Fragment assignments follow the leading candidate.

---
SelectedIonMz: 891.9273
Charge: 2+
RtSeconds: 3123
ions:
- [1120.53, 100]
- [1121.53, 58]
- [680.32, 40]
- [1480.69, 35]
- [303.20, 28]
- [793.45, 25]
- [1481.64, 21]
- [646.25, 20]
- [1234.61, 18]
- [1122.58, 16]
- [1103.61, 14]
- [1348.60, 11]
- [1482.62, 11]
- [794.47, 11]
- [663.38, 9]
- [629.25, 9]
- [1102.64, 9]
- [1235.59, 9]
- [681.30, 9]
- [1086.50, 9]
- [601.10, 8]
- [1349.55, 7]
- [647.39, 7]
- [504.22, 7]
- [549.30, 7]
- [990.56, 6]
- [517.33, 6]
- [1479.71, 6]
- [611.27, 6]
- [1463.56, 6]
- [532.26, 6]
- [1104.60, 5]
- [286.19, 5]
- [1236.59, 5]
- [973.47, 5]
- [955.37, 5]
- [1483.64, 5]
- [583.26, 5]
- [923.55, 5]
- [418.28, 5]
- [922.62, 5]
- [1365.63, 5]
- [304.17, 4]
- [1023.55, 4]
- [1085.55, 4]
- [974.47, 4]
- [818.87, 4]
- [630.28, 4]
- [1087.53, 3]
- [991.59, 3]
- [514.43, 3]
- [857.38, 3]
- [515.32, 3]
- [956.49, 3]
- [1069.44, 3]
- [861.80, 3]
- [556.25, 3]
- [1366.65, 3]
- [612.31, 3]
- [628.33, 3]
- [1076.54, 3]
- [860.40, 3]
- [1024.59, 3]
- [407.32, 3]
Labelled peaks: 303.20 [y(2)], 304.17 [b(2)], 407.32 [a(3)], 517.33 [y(4)], 532.26 [b(4)-NH3], 549.30 [b(4)], 646.25 [b(5)-NH3], 647.39 [b(5)-NH3 isotope], 663.38 [b(5)], 680.32 [y(5)], 681.30 [y(5) isotope], 793.45 [y(6)], 794.47 [y(6) isotope], 922.62 [y(7)], 973.47 [b(8)-NH3], 974.47 [b(8)-NH3 isotope], 990.56 [b(8)], 991.59 [b(8) isotope], 1023.55 [y(8)], 1024.59 [y(8) isotope], 1085.55 [b(9)-H2O], 1086.50 [b(9)-NH3], 1087.53 [b(9)-NH3 isotope], 1102.64 [y(9)-H2O], 1103.61 [b(9)], 1104.60 [b(9) isotope], 1120.53 [y(9)], 1121.53 [y(9) isotope], 1234.61 [y(10)], 1235.59 [y(10) isotope], 1348.60 [y(11) or b(11)-NH3], 1365.63 [b(11)], 1366.65 [b(11) isotope], 1479.71 [y(12)], 1480.69 [b(12)], 1481.64 [b(12) isotope]
Peptide candidates: {"(fo)-KFMNNPTEIYVDQR": "80%", "K(fo)FMNNPTEIYVDQR": "5%"}
Precursor neutral mass: 1781.840 Da

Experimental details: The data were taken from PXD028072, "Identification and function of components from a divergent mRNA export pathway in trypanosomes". Taxon: Trypanosoma cruzi Dm28c. Experimental condition: strain: Dm28c; treatment: pull-down bait TcSub2. The digest was prepared with trypsin. Instrument | LTQ Orbitrap XL ETD. MS2 resolution: low (0.5 m/z tolerance).